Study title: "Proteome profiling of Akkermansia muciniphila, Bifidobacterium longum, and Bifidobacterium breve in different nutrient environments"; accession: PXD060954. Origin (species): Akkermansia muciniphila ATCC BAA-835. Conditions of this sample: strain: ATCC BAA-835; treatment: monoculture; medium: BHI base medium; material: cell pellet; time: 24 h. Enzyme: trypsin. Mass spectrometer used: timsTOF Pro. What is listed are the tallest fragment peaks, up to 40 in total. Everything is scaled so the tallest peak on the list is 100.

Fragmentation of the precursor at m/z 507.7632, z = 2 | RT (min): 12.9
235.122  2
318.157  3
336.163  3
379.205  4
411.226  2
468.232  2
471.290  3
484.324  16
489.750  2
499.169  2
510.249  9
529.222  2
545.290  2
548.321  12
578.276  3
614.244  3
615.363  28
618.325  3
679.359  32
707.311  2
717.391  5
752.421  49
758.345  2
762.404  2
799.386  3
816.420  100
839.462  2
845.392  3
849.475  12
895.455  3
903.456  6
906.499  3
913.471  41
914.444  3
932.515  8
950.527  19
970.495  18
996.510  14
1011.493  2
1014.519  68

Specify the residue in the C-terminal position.
It is arginine (R).

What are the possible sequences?
TPHMM[Oxidation]LLR
Match confidence: 98%
Runners-up: none

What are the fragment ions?
548.321: y4 | 679.359: y5 +M | 816.420: y6 +H | 913.471: y7 +P | 336.163: b3 +TPH | 614.244: b5 +MM[Oxidation] | 484.324: y4-CH4SO | 615.363: y5-CH4SO | 752.421: y6-CH4SO | 799.386: y6-NH3 | 849.475: y7-CH4SO | 318.157: b3-H2O | 1014.519: precursor | 529.222: internal HMM[Oxidation]L

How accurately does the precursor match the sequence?
The error is -3.1 ppm relative to the theoretical m/z of 507.7648.

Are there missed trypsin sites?
None.